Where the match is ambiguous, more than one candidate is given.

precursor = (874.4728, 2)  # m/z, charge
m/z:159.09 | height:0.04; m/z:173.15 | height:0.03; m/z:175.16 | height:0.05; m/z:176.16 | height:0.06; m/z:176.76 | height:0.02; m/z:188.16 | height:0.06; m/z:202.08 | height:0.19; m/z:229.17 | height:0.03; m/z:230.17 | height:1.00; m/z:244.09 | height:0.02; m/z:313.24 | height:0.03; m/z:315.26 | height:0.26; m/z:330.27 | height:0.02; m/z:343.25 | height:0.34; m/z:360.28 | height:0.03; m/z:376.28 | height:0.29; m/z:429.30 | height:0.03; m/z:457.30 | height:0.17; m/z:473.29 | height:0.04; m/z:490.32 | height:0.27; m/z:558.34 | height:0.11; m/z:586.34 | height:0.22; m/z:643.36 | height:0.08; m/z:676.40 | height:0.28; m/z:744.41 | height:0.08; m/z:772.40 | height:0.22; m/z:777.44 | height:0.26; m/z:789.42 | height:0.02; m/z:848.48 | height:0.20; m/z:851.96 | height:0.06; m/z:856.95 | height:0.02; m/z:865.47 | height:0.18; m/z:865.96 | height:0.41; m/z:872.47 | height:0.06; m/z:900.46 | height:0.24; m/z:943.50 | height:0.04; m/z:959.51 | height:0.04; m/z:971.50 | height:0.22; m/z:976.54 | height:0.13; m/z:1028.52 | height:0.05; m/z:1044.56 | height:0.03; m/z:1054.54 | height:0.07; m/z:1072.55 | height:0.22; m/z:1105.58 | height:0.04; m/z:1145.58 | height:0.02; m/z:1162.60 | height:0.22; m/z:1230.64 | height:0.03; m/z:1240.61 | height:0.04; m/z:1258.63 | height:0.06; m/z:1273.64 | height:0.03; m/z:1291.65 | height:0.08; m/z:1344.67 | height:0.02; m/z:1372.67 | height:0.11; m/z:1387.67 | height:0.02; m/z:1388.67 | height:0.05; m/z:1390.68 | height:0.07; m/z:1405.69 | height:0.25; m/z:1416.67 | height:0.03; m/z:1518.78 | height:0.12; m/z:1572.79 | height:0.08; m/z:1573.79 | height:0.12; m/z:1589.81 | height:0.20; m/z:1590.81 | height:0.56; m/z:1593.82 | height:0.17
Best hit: (tmt)-INEGEQATWNK(tmt)
Probability correct: 0.99
Calculated monoisotopic mass: 1746.9306 Da
Share of listed intensity explained: 76%
Bonds covered: 10 of 10
Neutral mass: 1746.931 Da
Residues whose order the peaks leave open: none
Peak labels: 376.28: y1, 490.32: y2, 676.40: y3, 777.44: y4, 848.48: y5, 976.54: y6, 1105.58: y7, 1162.60: y8, 1291.65: y9, 1405.69: y10, 343.25: b1, 457.30: b2, 586.34: b3, 643.36: b4, 772.40: b5, 900.46: b6, 971.50: b7, 1072.55: b8, 1258.63: b9, 1372.67: b10, 473.29: y2-NH3, 959.51: y6-NH3, 1145.58: y8-NH3, 1273.64: y9-H2O, 1387.67: y10-H2O, 1388.67: y10-NH3, 1054.54: b8-H2O, 1240.61: b9-H2O, 315.26: a1, 429.30: a2, 558.34: a3, 744.41: a5, 872.47: a6, 943.50: a7, 1044.56: a8, 1230.64: a9, 1344.67: a10, 865.47: p-H2O^2, 865.96: p-NH3^2, 244.09: int(NE), 159.09: imm W, 230.17: tag ion

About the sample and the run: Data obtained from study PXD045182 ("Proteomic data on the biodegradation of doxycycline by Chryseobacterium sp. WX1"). The sample is from Chryseobacterium sp. P567. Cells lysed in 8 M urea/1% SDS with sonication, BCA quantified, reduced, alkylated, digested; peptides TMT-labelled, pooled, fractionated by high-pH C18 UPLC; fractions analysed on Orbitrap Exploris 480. Sample conditions: strain: WX1; material: cells; time: 24 h; medium: doxycycline degradation medium. The proteins underwent trypsin digestion. The instrument in this experiment was Orbitrap Exploris 480; ions were fragmented by HCD.